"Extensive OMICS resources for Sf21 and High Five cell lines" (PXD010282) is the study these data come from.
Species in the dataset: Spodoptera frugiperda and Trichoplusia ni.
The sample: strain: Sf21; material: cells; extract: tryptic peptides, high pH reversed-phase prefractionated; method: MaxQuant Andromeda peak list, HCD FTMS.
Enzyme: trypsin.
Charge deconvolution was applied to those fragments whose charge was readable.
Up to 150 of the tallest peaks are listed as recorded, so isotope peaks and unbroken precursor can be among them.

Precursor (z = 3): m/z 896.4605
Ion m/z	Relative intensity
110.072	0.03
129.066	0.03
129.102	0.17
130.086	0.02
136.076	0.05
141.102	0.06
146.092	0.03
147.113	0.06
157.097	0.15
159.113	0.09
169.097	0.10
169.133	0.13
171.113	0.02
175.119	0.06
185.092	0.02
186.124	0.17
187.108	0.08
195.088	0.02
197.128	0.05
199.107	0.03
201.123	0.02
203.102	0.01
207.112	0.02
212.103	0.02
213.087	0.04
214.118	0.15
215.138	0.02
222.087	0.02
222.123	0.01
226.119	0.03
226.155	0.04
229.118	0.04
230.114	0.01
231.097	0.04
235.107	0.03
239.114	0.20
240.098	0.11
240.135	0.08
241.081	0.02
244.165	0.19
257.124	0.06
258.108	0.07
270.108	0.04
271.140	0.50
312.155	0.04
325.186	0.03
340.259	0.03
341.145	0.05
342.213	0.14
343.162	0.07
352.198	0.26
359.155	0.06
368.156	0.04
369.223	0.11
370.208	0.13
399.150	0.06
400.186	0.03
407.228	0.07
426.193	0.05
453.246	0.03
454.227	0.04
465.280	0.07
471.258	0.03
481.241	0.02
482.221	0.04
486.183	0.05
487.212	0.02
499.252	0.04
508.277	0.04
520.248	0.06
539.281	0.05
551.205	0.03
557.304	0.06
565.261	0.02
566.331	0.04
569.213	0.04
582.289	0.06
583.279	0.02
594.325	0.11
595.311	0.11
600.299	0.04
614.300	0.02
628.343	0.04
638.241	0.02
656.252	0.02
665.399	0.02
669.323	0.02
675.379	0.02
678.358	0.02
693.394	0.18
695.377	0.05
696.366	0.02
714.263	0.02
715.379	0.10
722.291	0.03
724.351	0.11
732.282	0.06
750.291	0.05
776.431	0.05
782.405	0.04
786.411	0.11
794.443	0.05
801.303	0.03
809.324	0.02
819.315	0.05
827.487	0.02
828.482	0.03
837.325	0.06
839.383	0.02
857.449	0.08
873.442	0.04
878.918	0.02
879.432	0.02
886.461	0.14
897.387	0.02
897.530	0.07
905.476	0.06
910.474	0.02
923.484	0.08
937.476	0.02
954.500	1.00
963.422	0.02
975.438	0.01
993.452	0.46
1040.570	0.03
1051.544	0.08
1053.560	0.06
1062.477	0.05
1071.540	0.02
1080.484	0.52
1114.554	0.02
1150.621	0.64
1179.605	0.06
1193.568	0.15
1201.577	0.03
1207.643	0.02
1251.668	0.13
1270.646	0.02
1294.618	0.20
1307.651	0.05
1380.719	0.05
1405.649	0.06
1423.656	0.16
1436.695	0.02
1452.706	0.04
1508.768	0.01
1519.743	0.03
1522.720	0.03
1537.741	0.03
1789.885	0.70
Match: THLLEVTEQQQETPVPAASASTPPR
How sure: high, 99%
Mods: none
Theoretical neutral mass: 2686.3562 Da
Mass error: +1.3 ppm
Cleavages seen: 21 of 24
Residues whose order the peaks leave open: T1-H2, S21-T22
Peak identities: 175.119 y1+, 369.223 y3+, 557.304 y5+, 628.343 y6+, 715.379 y7+, 786.411 y8+, 857.449 y9+, 954.500 y10+, 1053.560 y11+, 1150.621 y12+, 1251.668 y13+, 1380.719 y14+, 1508.768 y15+, 239.114 b2+, 352.198 b3+, 465.280 b4+, 594.325 b5+, 693.394 b6+, 794.443 b7+, 923.484 b8+, 1051.544 b9+, 1179.605 b10+, 1307.651 b11+, 1436.695 b12+, 1537.741 b13+, 453.246 y4-NH3+, 937.476 y10-NH3+, 675.379 b6-H2O+, 776.431 b7-H2O+, 905.476 b8-H2O+, 1519.743 b13-H2O+, 566.331 a5+, 665.399 a6+, 212.103 AAS-H2O internal, 230.114 AAS internal, 240.135 PAA internal, 341.145 TEQ-H2O internal, 359.155 TEQ internal, 487.212 TEQQ internal, 110.072 imm. H